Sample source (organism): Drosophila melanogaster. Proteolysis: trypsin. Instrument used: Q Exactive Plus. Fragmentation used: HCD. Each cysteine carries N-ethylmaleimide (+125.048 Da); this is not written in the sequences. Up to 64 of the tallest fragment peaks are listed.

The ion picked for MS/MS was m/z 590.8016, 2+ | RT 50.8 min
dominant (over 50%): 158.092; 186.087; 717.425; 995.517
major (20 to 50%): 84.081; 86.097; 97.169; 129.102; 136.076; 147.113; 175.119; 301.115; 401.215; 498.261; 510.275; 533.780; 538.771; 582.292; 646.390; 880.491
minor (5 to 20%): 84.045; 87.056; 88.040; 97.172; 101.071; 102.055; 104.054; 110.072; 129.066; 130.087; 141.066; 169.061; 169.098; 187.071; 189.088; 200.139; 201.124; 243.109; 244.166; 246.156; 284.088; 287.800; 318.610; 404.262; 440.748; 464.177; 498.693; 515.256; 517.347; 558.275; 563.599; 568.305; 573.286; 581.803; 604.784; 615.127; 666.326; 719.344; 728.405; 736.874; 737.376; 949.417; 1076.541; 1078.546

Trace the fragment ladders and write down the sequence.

Precursor m/z = 590.8016, charge = 2+, neutral mass = 1179.589 Da.

y ions: C-terminus first, starting mass water plus a proton (19.018):
y1 147.113: +128.095 = K
y3 404.262: +257.149 = tentatively E + K, or R + T, order unknown
y4 517.347: +113.085 = L/I
y5 646.390: +129.043 = E
y6 717.425: +71.035 = A
y7 880.491: +163.066 = Y
y8 995.517: +115.026 = D
Subtract the last y ion from the whole peptide (MH+): 185.08 = tentatively A + N, or G + Q, order unknown

The b series goes from the N-terminus, and its starting value is a proton (1.007):
b2 186.087: +185.080 = tentatively A + N, or G + Q, order unknown
b3 301.115: +115.028 = D
b4 464.177: +163.062 = Y

Partial sequence: [185.080]DYAEL[257.149]K. I and L are not distinguished.

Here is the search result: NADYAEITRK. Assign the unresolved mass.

185.080 = NA (calculated 185.080)
257.149 = TR (calculated 257.149)
The whole peptide comes to 1179.588 Da, against 1179.589 measured.

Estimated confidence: very strong, 99%
Fragment annotation: 84.045 is immonium E-H2O | 84.081 is immonium K-NH3 | 86.097 is immonium L/I | 87.056 is a1 | 88.040 is immonium D | 102.055 is immonium E | 129.102 is y1-H2O | 130.087 is y1-NH3 | 136.076 is immonium Y | 147.113 is y1 | 158.092 is a2 | 169.061 is b2-NH3 | 186.087 is b2 | 187.071 is internal AD | 284.088 is b3-NH3 | 301.115 is b3 | 404.262 is y3 | 440.748 is y7++ | 464.177 is b4 | 498.261 is y8++ | 517.347 is y4 | 533.780 is y9++ | 582.292 is prec-NH3++ | 646.390 is y5 | 717.425 is y6 | 880.491 is y7 | 995.517 is y8